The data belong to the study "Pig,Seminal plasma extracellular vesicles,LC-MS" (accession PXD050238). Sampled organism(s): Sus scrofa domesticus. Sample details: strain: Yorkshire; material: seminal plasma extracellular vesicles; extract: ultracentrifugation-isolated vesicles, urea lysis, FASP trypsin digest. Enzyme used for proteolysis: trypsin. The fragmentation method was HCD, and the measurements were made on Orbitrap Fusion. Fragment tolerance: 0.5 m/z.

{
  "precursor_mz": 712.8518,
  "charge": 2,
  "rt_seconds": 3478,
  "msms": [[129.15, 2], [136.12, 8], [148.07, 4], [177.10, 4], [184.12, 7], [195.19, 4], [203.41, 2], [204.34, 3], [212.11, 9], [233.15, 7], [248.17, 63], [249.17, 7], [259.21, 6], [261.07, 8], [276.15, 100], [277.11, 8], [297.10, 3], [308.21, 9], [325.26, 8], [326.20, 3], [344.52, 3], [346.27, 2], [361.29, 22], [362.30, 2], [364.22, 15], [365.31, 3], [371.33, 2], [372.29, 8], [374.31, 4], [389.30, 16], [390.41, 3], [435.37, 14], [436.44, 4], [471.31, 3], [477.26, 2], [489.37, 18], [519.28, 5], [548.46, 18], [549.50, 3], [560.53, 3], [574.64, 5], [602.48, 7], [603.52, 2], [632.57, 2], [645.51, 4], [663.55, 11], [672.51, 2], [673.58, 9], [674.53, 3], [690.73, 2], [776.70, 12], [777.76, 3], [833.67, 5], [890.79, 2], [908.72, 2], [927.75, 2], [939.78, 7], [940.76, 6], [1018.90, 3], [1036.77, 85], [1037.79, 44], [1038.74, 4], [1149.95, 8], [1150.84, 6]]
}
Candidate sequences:
  QFQDTC[Carbamidomethyl]KIQTR	0.45
Peak labels: 645.51 is y5, 519.28 is b4, 908.72 is b7, 602.48 is b5-H2O, 248.17 is a2, 276.15 is b2 or y2